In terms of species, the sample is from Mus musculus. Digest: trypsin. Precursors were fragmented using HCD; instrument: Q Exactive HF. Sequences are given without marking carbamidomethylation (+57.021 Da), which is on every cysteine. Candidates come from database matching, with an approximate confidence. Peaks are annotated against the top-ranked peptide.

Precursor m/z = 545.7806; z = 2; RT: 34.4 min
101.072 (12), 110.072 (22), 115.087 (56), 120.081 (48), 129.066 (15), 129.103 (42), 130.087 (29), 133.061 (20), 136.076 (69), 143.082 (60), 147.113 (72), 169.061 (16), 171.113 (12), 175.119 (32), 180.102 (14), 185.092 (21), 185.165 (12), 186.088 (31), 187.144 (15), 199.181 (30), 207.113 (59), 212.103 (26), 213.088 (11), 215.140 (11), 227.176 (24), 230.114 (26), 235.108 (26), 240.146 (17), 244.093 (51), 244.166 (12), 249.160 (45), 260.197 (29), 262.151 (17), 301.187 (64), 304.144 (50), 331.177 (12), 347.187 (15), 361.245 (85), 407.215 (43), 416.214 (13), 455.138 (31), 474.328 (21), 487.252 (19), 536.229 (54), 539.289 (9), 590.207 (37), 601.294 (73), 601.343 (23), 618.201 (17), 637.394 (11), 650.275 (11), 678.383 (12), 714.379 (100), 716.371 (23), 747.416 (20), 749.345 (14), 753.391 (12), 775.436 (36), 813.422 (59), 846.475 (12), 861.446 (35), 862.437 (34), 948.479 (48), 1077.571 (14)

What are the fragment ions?
y1 (147.113), y2 (244.166), y3 (301.187), y4 (416.214), y5 (487.252), y6 (601.294), y7 (714.379), y8 (861.446), y9 (948.479), b2 (143.082), b3 (230.114), y1-18 (129.103), y1-17 (130.087), b3-18 (212.103), a2 (115.087), ADG internal (244.093), imm. F (120.081)

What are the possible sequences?
AASFLNADGPK
Match confidence: 99%
Other candidates: none found

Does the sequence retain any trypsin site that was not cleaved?
It has none.